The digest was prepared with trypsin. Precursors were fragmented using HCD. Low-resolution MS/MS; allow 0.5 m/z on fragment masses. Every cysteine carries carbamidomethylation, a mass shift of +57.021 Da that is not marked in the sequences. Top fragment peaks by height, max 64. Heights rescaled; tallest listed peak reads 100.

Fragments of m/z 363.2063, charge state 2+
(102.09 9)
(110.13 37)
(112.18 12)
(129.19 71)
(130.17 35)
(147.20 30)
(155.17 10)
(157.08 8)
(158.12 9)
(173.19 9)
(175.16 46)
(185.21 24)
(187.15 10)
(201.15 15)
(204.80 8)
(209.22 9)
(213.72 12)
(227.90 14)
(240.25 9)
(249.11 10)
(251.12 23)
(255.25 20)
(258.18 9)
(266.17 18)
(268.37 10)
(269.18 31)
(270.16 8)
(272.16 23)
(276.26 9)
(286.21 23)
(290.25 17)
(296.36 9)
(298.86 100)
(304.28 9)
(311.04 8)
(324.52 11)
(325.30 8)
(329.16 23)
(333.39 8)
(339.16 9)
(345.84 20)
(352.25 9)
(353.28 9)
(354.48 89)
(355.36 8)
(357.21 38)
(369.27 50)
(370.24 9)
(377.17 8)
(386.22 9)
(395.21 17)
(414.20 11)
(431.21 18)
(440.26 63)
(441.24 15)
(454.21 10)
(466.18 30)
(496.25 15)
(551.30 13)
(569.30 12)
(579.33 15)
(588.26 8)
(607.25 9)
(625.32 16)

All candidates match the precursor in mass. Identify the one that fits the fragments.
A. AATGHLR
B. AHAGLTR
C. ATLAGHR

The answer is C.

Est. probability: 90%
Peak assignments:
m/z 354.48: precursor-H2O++
m/z 440.26: y4
m/z 369.27: y3
m/z 175.16: y1
m/z 357.21: b4
m/z 110.13: H immonium
m/z 286.21: b3
m/z 441.24: y4 isotope
m/z 551.30: b6
m/z 414.20: b5
m/z 155.17: b2-H2O
m/z 370.24: y3 isotope
m/z 173.19: b2
m/z 258.18: a3
m/z 158.12: y1-NH3
m/z 157.08: y1-H2O